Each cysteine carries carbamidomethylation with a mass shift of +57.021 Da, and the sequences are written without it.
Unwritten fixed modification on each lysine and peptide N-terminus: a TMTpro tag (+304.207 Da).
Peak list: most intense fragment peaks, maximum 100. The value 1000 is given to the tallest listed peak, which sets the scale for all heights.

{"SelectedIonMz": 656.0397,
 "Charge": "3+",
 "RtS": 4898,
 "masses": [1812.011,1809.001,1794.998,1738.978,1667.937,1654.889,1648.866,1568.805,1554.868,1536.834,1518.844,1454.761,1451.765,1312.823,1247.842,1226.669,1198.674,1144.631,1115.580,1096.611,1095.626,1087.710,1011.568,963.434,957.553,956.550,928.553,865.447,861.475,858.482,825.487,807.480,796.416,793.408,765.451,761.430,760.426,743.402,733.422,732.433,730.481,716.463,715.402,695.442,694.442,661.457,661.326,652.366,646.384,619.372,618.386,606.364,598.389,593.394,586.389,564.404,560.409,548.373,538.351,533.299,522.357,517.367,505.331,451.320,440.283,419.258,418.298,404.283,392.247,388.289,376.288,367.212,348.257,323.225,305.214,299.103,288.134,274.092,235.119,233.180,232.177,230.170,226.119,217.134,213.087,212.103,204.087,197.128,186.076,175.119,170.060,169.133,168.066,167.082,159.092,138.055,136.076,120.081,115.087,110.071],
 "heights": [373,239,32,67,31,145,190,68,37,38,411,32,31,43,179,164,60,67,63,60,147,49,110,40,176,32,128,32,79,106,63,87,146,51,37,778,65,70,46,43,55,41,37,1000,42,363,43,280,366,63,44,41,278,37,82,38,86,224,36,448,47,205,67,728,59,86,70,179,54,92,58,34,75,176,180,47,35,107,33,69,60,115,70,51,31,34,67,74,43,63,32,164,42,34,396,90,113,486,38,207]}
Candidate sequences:
- NNLNPVWEPFK (prob. 99%)
Mods: only the fixed ones | Elemental formula: C80[13C]14H142N18[15N]4O23 | Matched intensity: 34% | Backbone bonds with an ion: 8 of 10 | Protein's organism: Rattus norvegicus | Residues whose order the peaks leave open: P5-V6, W7-E8
Ions assigned: 695.442 (y(3)) | 451.320 (y(1)) | 120.081 (immonium F) | 533.299 (b(2)) | 159.092 (immonium W) | 646.384 (b(3)) | 598.389 (y(2)) | 305.214 (intact tag) | 928.553 (a(6)) | 419.258 (b(1)) | 743.402 (b(4)-NH3) | 760.426 (b(4)) | 618.386 (a(3)) | 732.433 (a(4)) | 956.550 (b(6))

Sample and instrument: The sample was taken from Rattus norvegicus. Sample details: material: hippocampus; time: aged (70 weeks old at start); tmt mix: ethanol gavage and water gavage rats; fraction: 11. Protease used: trypsin. Run on Q Exactive HF.